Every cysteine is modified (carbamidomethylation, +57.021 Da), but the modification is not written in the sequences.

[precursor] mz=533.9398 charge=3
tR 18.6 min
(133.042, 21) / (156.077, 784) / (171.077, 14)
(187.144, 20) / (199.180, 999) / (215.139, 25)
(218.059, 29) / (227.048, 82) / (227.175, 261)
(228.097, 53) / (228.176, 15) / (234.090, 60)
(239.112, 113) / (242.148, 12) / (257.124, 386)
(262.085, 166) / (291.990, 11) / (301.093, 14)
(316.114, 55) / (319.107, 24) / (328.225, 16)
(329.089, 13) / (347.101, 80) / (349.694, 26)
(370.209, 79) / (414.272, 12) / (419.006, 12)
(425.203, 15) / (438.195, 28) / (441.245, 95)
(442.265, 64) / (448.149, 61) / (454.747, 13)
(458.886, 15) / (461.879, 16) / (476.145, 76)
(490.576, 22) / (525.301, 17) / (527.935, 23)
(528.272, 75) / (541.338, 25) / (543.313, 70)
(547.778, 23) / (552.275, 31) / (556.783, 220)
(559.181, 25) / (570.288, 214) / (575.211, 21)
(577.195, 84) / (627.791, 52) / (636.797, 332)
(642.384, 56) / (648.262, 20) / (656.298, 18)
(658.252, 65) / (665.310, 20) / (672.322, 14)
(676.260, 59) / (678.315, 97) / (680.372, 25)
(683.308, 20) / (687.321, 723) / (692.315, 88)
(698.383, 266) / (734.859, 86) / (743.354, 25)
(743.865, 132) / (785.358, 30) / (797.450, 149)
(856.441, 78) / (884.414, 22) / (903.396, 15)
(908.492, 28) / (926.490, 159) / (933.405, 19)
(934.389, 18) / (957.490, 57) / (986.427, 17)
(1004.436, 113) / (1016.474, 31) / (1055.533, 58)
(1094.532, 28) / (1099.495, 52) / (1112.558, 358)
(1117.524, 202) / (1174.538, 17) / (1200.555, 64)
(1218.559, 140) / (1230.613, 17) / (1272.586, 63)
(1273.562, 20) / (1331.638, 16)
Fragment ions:
133.042  immonium C(cam)
156.077  y1
187.144  internal LT-CO
199.180  a2
215.139  internal LT
218.059  internal CG
227.175  b2
228.176  b2 isotope
234.090  internal TC-CO
239.112  y2-H2O
257.124  y2
262.085  internal TC
316.114  internal GEE
319.107  internal TCG
328.225  b3
329.089  internal CGE-H2O
347.101  internal CGE
349.694  y6++
370.209  y3
441.245  y4
442.265  internal KEAI
448.149  internal TCGE
454.747  y8-H2O++
476.145  internal CGEE
527.935  p-H2O+++
528.272  y9++
547.778  y10-H2O++
552.275  y5-H2O
556.783  y10++
570.288  y5
627.791  y11-H2O++
636.797  y11++
678.315  y12-H2O++
680.372  y6-H2O
687.321  y12++
698.383  y6
734.859  y13-H2O++
743.865  y13++
797.450  y7
884.414  b8-H2O
926.490  y8
1055.533  y9
1112.558  y10
1230.613  b11
1272.586  y11
Peptide: LLTCGEEVKEAITH
Estimated confidence: 99%
Molecular formula: C68H114N18O24S
Calculated monoisotopic mass: 1598.7974 Da
Explained intensity: 78%
Bond coverage: 13 of 13
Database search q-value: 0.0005
Precursor neutral mass: 1598.798 Da
Cleavage: one end was not made by the enzyme
Residues whose order the peaks leave open: none

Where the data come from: The proteins had been digested by chymotrypsin. Mass spectrometer Q Exactive, fragmentation HCD.